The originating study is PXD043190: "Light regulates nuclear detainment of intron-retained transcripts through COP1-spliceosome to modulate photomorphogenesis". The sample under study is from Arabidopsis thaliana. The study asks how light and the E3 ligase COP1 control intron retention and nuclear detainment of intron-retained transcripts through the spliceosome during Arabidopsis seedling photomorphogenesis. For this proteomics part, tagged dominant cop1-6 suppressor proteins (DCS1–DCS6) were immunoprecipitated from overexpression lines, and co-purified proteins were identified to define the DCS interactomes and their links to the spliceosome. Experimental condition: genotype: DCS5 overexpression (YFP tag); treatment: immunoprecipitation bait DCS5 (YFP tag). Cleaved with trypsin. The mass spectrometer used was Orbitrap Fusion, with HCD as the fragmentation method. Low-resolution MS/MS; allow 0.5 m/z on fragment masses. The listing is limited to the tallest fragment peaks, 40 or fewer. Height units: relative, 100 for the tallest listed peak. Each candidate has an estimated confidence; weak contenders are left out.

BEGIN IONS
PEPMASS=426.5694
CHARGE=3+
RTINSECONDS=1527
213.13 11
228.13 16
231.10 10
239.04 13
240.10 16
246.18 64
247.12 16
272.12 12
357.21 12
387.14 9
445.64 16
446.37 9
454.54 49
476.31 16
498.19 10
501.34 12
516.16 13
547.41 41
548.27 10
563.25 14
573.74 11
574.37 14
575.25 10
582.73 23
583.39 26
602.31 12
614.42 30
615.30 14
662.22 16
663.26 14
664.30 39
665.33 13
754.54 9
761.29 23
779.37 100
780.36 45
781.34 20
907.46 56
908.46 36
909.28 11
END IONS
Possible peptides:
  LASVKDTSTEVK, probability 99%
Calculated monoisotopic mass: 1276.6874 Da
Mass error: -0.8 ppm
Intensity explained: 65%
Bonds covered: 9 of 11
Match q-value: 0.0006
Precursor neutral mass: 1276.686 Da
Residues the ladder does not order: T9-E10, V11-K12
Identified fragments: y2-H2O at 228.13; y2 at 246.18; b3 at 272.12; y3-H2O at 357.21; y8^2+ at 454.54; y4 at 476.31; y10^2+ at 547.41; y5 at 563.25; y11^2+ at 582.73; b6 at 614.42; b6 isotope at 615.30; y6 at 664.30; y6 isotope at 665.33; y7 at 779.37; y7 isotope at 780.36; y8 at 907.46; y8 isotope at 908.46